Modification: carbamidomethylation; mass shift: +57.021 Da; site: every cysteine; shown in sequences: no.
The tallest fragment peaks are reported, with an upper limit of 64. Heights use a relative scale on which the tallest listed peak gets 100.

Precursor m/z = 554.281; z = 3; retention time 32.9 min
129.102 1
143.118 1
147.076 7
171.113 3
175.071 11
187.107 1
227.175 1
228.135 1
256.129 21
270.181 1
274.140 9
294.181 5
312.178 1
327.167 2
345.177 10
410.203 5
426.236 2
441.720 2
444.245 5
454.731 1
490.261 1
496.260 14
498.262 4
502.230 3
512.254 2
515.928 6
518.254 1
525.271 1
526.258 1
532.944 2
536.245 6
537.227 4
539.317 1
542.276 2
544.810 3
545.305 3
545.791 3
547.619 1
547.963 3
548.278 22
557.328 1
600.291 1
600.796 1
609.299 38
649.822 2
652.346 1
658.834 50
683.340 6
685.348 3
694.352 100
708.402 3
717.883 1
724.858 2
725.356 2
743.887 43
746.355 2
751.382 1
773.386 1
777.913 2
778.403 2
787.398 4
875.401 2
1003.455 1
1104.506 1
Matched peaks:
- 312.178: y2 +HR
- 512.254: y4 +AE
- 746.355: y6 +SF
- 875.401: y7 +E
- 1003.455: y8 +Q
- 502.230: y8++
- 1104.506: y9 +T
- 609.299: y10++ +L
- 658.834: y11++ +V
- 694.352: y12++ +A
- 743.887: y13++ +V
- 496.260: y13+++
- 787.398: y14++ +S
- 525.271: y14+++
- 175.071: b2 +SS
- 274.140: b3 +V
- 345.177: b4 +A
- 444.245: b5 +V
- 557.328: b6 +L
- 600.291: y10-H2O++
- 649.822: y11-H2O++
- 685.348: y12-H2O++
- 778.403: y14-H2O++
- 256.129: b3-H2O
- 327.167: b4-H2O
- 426.236: b5-H2O
- 539.317: b6-H2O
- 147.076: a2
- 548.278: precursor-H2O+++
- 143.118: int. VA-CO
- 171.113: int. VA
- 187.107: int. SV
- 270.181: int. VAV
- 600.796: y10-H2O++ isotope
Call: SSVAVLTQESFAEHR
P(correct): 99%
Modified residues: none | Elemental formula: C71H113N21O25 | Theoretical neutral mass: 1659.8216 Da | Share of listed intensity explained: 83% | Neutral mass: 1659.821 Da

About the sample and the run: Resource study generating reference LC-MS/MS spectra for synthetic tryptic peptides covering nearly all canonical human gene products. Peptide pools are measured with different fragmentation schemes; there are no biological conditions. Recorded for this sample: run type: standard. MS/MS fragmentation: HCD. The sample consists of synthetic peptides.